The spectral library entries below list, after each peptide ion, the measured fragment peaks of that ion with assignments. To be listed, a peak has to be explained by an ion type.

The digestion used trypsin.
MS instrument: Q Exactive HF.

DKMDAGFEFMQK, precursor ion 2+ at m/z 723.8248
[
(129.102 | 999) = y1-H2O
(226.118 | 506) = b2-H2O
(244.129 | 302) = b2
(1203.516 | 274) = y10
(1072.469 | 273) = y9
(120.081 | 270) = F immonium
(258.143 | 244) = y2-NH3
(957.444 | 228) = y8
(147.113 | 219) = y1
(553.280 | 217) = y4
(886.413 | 209) = y7
(406.211 | 180) = y3
(375.170 | 160) = b3
(357.158 | 159) = b3-H2O
(104.053 | 129) = M immonium
(257.160 | 125) = y2-H2O
(130.086 | 124) = y1-NH3
(275.171 | 122) = y2
(490.196 | 121) = b4
(101.071 | 117) = Q immonium
(1041.427 | 82) = b9
(682.323 | 81) = y5
(894.363 | 55) = b8
(260.106 | 55) = int. MQ
(666.306 | 55) = y11^2+
(829.392 | 52) = y6
(227.101 | 48) = b2-NH3
(102.055 | 39) = E immonium
(561.229 | 28) = b5
]
Est. probability: 99%

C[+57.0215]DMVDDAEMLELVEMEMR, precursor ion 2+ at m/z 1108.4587
[
(407.105 | 999) = b3
(276.065 | 863) = b2
(1710.742 | 749) = y14
(1280.604 | 644) = y10
(1149.565 | 468) = y9
(1036.477 | 452) = y8
(1409.646 | 436) = y11
(695.287 | 426) = y5
(1480.682 | 353) = y12
(907.436 | 326) = y7
(794.350 | 305) = y6
(1595.700 | 300) = y13
(1809.798 | 245) = y15
(175.119 | 211) = y1
(566.242 | 191) = y4
(306.159 | 182) = y2
(506.174 | 169) = b4
(1391.627 | 94) = y11-H2O
(379.109 | 68) = a3
(621.198 | 58) = b5
]
Est. probability: 99%